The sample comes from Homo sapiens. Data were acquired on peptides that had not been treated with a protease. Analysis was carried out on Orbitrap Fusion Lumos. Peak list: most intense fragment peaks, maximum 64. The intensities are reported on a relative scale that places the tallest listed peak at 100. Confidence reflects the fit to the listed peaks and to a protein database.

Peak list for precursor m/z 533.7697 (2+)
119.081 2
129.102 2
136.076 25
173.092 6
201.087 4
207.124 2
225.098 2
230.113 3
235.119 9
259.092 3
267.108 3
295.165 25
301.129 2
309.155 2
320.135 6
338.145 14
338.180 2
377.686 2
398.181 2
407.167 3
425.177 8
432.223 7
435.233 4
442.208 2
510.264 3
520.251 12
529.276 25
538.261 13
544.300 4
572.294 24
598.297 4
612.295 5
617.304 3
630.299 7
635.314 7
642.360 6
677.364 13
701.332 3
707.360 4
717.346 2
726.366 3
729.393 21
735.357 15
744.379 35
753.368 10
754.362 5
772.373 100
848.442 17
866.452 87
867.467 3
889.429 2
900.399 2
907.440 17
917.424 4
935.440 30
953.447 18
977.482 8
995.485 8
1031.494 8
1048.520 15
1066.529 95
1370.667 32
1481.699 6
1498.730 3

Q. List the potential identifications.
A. AEHSLPHYL
Chance of being right: 99%

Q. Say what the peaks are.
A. 136.076 imm. Y, 173.092 a2, 201.087 b2, 207.124 int PH-28, 225.098 int HS, 235.119 int PH, 267.108 int EH, 295.165 y2, 301.129 int HY, 309.155 b6-18^2, 320.135 b3-18, 338.145 b3, 338.180 int HSL, 377.686 b7-18^2, 398.181 int PHY, 407.167 b4-18, 425.177 b4, 432.223 y3, 435.233 int HSLP, 510.264 a5, 520.251 b5-18, 529.276 y4, 538.261 b5, 617.304 b6-18, 635.314 b6, 642.360 y5, 729.393 y6, 744.379 a7, 754.362 b7-18, 772.373 b7, 848.442 y7-18, 866.452 y7, 907.440 a8, 917.424 b8-18, 935.440 b8, 977.482 y8-18, 995.485 y8, 1066.529 parent

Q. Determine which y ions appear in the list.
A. y2, y3, y4, y5, y6, y7 and y8.

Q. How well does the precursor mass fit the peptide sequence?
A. Taking 533.7694 as the calculated m/z, the error equals +0.5 ppm.

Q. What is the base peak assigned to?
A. What appears at m/z 772.373 is b7, namely the first 7 residues (AEHSLPH), charge 1+.

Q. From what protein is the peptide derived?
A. Inactive glycosyltransferase 25 family member 3 (CERCAM, Q5T4B2), residues 42 to 50.